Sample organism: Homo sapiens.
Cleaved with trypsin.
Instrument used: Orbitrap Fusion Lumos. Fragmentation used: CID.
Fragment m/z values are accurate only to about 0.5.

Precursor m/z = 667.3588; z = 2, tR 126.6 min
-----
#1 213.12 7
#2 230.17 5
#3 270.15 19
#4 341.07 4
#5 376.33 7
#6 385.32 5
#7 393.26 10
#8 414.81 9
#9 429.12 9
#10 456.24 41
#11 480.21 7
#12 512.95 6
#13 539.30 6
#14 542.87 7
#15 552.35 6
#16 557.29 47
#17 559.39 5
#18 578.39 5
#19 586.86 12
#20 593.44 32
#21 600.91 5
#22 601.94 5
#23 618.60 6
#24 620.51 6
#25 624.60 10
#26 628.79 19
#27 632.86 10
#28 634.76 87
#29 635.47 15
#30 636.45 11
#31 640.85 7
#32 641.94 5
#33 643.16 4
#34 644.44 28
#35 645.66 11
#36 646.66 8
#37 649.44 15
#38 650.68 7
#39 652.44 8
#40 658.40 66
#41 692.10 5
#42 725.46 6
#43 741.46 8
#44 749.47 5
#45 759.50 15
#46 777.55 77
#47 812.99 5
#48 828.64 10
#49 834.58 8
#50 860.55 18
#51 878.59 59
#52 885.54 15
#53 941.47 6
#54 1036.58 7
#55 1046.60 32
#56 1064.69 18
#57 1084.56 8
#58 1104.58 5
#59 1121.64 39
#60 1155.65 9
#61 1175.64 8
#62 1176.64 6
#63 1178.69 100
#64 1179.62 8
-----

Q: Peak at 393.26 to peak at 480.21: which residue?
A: The peaks are 86.95 apart, matching serine (S) with residue mass 87.03.

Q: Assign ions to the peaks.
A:
213.12: y2 +GH
270.15: y3 +G
456.24: y4 +W
557.29: y5 +T
741.46: y7 +AI
941.47: y9 +SI
393.26: b1 +[TMT6plex]-Y
480.21: b2 +S
593.44: b3 +I
777.55: b5 +AI
878.59: b6 +T
1064.69: b7 +W
1121.64: b8 +G
1178.69: b9 +G
539.30: y5-H2O
652.44: y6-H2O
759.50: b5-H2O
860.55: b6-H2O
1046.60: b7-H2O
1104.58: b8-NH3
749.47: a5
658.40: prec-H2O++
1179.62: b9 M+1

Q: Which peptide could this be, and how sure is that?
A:
* [TMT6plex]-YSIAITWGGH	near certain

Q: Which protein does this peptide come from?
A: Filamin-B (FLNB, O75369), residues 523 to 532.

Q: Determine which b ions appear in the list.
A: b1, b2, b3, b5, b6, b7, b8 and b9.

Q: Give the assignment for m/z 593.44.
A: m/z 593.44 = b3; the first 3 residues (YSI), charge 1+.

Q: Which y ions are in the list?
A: y2, y3, y4, y5, y7 and y9.